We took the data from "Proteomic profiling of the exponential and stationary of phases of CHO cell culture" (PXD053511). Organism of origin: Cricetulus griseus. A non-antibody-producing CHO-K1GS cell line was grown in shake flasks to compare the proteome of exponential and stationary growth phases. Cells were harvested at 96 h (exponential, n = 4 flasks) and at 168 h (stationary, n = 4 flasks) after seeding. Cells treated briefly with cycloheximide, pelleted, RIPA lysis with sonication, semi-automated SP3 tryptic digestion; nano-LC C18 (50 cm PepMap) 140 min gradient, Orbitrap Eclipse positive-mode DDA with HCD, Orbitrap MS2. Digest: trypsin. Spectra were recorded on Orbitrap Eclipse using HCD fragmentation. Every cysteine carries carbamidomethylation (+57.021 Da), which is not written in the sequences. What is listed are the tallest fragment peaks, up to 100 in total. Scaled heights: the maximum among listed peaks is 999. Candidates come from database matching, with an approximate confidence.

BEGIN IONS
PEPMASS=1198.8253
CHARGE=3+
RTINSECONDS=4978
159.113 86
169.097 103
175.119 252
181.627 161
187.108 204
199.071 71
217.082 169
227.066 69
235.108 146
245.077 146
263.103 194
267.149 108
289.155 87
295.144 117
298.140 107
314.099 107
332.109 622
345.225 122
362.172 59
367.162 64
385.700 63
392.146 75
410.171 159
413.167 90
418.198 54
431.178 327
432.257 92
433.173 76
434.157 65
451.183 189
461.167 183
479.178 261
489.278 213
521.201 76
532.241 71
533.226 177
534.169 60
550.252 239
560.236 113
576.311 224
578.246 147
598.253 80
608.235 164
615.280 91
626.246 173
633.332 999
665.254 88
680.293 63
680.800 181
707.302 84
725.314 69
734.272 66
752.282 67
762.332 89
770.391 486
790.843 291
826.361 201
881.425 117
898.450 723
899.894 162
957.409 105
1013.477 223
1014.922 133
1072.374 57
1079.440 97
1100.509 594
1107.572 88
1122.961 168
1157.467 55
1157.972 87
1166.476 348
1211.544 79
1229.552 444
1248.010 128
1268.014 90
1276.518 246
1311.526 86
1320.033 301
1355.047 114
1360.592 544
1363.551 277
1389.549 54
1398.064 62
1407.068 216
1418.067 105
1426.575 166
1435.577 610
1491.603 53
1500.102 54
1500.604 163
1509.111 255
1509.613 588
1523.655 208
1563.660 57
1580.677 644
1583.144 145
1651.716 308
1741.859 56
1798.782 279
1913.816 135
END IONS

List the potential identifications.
{"VSEDFFGSSSGYSSEDDFAGYMESDQHGSGSGLR": 0.99}

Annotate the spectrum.
633.332 (y7), 898.450 (y9), 1580.677 (y15), 332.109 (internal SED), 1435.577 (y28^2), 1100.509 (y11), 1509.613 (y29^2 M+1), 1360.592 (y13), 770.391 (y8), 1229.552 (y12), 1166.476 (y22^2), 431.178 (b4), 1651.716 (y16), 1320.033 (y25^2), 790.843 (y15^2), 1798.782 (y17), 1363.551 (y26^2), 479.178 (internal SEDF), 1509.111 (y29^2), 175.119 (y1), 1276.518 (y24^2), 550.252 (a5), 576.311 (y6), 1013.477 (y10), 1407.068 (y27^2), 489.278 (y5), 1523.655 (y14), 187.108 (b2), 826.361 (y16^2), 263.103 (internal DF), 680.800 (y13^2), 217.082 (internal SE), 1122.961 (y21^2), 1426.575 (y28-H2O^2), 1500.604 (y29-NH3^2), 899.894 (y17^2), 410.171 (internal DFF), 578.246 (b5), 235.108 (internal DF-CO), 245.077 (internal ED), 1913.816 (y18), 1014.922 (y19^2), 1248.010 (y23^2), 345.225 (y3), 295.144 (internal FF), 881.425 (y9-NH3), 1355.047 (y26-NH3^2), 560.236 (b5-H2O), 267.149 (internal FF-CO), 314.099 (internal SED-H2O), 298.140 (b3-H2O), 957.409 (y18^2), 169.097 (b2-H2O), 1079.440 (y20^2), 432.257 (y4), 615.280 (y12^2), 413.167 (b4-H2O), 1268.014 (y24-NH3^2), 762.332 (y14^2), 1157.972 (y22-NH3^2), 1311.526 (y25-NH3^2), 159.113 (a2), 707.302 (b6-H2O), 1211.544 (y12-H2O), 392.146 (internal EDF), 199.071 (internal SE-H2O), 227.066 (internal ED-H2O), 725.314 (b6), 385.700 (y8^2), 1398.064 (y27-H2O^2), 1563.660 (y15-NH3), 1157.467 (y22-H2O^2), 1500.102 (y29-H2O^2)

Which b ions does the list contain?
b2, b4, b5 and b6.

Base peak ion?
The identity of the m/z 633.332 peak is y7: the last 7 residues (GSGSGLR), charge 1+.

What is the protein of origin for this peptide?
Protein unc-84-like B (Sun2, G3I2J5), residues 133 to 166.